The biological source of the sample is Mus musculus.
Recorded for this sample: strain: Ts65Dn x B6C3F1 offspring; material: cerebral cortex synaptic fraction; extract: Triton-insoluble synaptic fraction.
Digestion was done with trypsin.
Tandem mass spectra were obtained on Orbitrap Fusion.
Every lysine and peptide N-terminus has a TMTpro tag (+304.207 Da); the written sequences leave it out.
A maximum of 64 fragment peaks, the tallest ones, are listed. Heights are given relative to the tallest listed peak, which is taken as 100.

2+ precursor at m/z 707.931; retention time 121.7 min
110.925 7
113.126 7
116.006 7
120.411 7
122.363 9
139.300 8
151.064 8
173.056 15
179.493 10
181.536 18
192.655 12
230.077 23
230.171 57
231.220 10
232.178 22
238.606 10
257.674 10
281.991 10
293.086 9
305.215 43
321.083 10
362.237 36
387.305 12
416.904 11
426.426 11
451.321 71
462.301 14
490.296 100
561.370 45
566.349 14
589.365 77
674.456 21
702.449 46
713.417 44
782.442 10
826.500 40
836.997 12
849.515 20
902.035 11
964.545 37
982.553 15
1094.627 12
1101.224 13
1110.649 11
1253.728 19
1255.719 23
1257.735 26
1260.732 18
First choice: GQVLFDK (99%)
Modifications: only the fixed ones | Molecular formula: C53[13C]14H109N11[15N]4O17 | Matched intensity: 56% | Observed mass: 1413.847 Da
Matched peaks: 305.215 = whole tag | 362.237 = b(1) | 451.321 = y(1) | 462.301 = a(2) | 490.296 = b(2) | 561.370 = a(3) | 566.349 = y(2) | 589.365 = b(3) | 674.456 = a(4) | 702.449 = b(4) | 713.417 = y(3) | 826.500 = y(4) | 849.515 = b(5) | 964.545 = b(6)